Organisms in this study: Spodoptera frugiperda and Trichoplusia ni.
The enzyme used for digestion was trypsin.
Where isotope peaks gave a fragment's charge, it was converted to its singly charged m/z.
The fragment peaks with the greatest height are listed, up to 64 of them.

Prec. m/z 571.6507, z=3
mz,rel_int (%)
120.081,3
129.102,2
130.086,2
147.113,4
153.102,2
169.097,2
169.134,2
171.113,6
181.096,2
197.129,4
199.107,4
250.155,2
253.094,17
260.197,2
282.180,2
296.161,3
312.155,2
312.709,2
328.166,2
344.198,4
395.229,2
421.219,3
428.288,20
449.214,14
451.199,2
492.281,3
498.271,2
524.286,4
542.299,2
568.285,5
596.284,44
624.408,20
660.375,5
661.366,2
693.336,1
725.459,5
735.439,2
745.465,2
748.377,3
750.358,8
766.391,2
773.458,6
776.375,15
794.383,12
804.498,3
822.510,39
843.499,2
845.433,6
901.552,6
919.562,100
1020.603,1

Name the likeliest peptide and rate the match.
1) HDPVFPTPPTPVPALK, probability 0.99

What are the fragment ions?
F immonium 120.081, y1-H2O 129.102, y1-NH3 130.086, y1 147.113, int(PA) 169.097, int(PV-CO) 169.134, int(PT-CO) 171.113, int(PT-H2O) 181.096, int(PV) 197.129, int(PT) 199.107, b2 253.094, y2 260.197, int(PAL) 282.180, int(PTP) 296.161, int(DPV) 312.155, y6 2+ 312.709, int(PVF) 344.198, int(PTPV) 395.229, a4 421.219, y4 428.288, b4 449.214, int(PPTPV) 492.281, int(PVFPT) 542.299, a5 568.285, b5 596.284, y6 624.408, b6 693.336, y7 725.459, a7 766.391, b7-H2O 776.375, b7 794.383, y8-H2O 804.498, y8 822.510, y9-H2O 901.552, y9 919.562, y10 1020.603

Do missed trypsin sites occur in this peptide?
Count: 0.

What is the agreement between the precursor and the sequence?
The calculated value is m/z 571.6505, and the resulting error is +0.3 ppm.

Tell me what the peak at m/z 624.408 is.
The peak at m/z 624.408 is assigned to y6, which represents the last 6 residues (PVPALK), charge 1+.